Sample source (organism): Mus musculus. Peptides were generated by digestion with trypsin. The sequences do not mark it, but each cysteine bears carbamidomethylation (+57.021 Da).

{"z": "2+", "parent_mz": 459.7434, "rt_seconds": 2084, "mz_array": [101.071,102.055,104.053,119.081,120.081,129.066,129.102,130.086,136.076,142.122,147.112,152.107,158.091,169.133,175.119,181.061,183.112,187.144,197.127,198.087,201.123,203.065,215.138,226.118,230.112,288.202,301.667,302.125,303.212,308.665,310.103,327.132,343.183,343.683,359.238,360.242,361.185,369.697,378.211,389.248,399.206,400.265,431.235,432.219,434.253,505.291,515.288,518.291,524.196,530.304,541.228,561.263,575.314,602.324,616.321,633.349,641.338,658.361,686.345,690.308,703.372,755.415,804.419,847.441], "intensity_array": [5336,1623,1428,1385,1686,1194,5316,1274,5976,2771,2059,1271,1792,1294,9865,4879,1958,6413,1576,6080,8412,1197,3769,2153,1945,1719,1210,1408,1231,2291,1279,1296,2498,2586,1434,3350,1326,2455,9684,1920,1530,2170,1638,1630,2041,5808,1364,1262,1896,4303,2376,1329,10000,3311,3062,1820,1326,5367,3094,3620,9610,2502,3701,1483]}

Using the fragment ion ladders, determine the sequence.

Precursor (2+) at m/z 459.7434: neutral mass 917.472 Da.

y series from the C-terminal end, starting value H2O + H+ (19.018):
y1 175.119: +156.101 = R
y3 431.235: +256.116 = perhaps Q + Q
y4 530.304: +99.069 = V
y5 658.361: +128.057 = Q
y6 755.415: +97.054 = P
MH+ minus the last y ion: 163.06 = Y

Together the steps give YPQV{256.116}R, with each open stretch written as its mass.

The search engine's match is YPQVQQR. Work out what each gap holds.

Gap 256.116 -> QQ (256.117)
The peptide's calculated mass is 917.472 Da.

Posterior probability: 0.99
Marked peaks: 101.071 = Q immonium; 136.076 = Y immonium; 158.091 = y1-NH3; 175.119 = y1; 361.185 = a3; 369.697 = y6-NH3(2+); 378.211 = y6(2+); 431.235 = y3; 530.304 = y4; 641.338 = y5-NH3; 658.361 = y5; 755.415 = y6